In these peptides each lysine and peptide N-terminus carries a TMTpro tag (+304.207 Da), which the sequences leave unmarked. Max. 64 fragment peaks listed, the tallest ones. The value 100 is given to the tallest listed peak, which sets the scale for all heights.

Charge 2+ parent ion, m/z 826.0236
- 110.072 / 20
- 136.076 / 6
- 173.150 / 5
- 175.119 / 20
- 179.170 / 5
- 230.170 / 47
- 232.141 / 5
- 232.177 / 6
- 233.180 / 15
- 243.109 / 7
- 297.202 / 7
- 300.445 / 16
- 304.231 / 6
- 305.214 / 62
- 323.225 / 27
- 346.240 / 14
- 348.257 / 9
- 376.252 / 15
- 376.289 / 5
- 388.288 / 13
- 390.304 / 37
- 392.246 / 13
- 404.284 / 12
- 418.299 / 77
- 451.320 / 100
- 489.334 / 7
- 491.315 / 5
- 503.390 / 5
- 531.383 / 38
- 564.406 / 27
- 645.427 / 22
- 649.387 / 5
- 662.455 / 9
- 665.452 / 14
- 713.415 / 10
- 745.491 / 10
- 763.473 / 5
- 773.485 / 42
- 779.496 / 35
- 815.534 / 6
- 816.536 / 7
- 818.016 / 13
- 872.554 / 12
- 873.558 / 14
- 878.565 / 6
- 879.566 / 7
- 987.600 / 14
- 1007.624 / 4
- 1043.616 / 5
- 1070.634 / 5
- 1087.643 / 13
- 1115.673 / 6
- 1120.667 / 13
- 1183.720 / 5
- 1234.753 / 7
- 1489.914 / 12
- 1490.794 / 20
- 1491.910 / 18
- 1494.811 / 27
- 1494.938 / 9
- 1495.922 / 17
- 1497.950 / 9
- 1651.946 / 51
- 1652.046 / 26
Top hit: LINQVNTIK (confidence 99%)
Formula: C62[13C]14H133N15[15N]4O20
Mass error: +0.1 ppm
Matched intensity: 47%
Bond coverage: 8 of 8
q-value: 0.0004
From protein: Protein furry homolog-like (FRYL, O94915)
Taxon: Homo sapiens
Neutral mass: 1650.033 Da
Fragment ions: 451.32 = y1 | 418.30 = b1 | 305.21 = intact tag | 773.49 = b4 | 531.38 = b2 | 390.30 = a1 | 779.50 = y4 | 564.41 = y2 | 645.43 = b3 | 665.45 = y3 | 1120.67 = y7 | 1087.64 = b7 | 872.55 = b5 | 745.49 = a4 | 243.11 = int NQ | 878.57 = y5 | 503.39 = a2

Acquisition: The sample was sourced from Homo sapiens. Digestion enzyme: trypsin. Instrument | Q Exactive HF-X. Charge deconvolution was applied to those fragments whose charge was readable.